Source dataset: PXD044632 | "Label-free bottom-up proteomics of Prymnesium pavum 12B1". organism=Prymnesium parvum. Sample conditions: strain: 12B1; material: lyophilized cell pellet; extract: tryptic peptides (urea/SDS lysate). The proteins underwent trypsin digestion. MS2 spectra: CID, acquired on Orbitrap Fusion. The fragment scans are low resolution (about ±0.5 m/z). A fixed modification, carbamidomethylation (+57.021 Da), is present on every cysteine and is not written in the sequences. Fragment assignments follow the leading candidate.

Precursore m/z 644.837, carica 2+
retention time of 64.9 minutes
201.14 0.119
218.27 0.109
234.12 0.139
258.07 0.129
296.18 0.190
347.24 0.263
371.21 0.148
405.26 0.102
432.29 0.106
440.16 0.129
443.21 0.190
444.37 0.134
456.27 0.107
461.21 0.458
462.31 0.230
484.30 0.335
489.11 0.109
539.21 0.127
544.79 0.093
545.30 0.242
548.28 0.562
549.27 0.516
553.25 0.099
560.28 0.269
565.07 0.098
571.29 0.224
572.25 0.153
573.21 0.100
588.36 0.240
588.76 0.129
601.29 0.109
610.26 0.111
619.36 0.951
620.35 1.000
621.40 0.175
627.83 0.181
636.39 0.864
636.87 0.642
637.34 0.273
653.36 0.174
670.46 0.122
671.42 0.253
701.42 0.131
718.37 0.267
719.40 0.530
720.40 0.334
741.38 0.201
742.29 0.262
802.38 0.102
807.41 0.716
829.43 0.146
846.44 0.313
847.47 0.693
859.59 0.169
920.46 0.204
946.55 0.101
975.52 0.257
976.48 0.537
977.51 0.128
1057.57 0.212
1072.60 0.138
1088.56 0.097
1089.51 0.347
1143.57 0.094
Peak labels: y2 at 218.27 | y3 at 347.24 | y5 at 461.21 | y6 at 548.28 | y7 at 619.36 | y8 at 718.37 | y9 at 846.44 | y10 at 975.52 | y11 at 1088.56 | y11++ at 544.79 | y12++ at 588.36 | b2 at 201.14 | b4 at 443.21 | b5 at 571.29 | b6 at 670.46 | b7 at 741.38 | y7-H2O at 601.29 | y9-NH3 at 829.43 | b3-H2O at 296.18 | b5-H2O at 553.25 | b6-NH3 at 653.36
Candidate peptides:
1. ISIEQVASGGEAK [near certain]
Elemental formula: C54H93N15O21; Theoretical neutral mass: 1287.6670 Da; Cleavages seen: 10 of 12; Residues the ladder does not order: A12-K13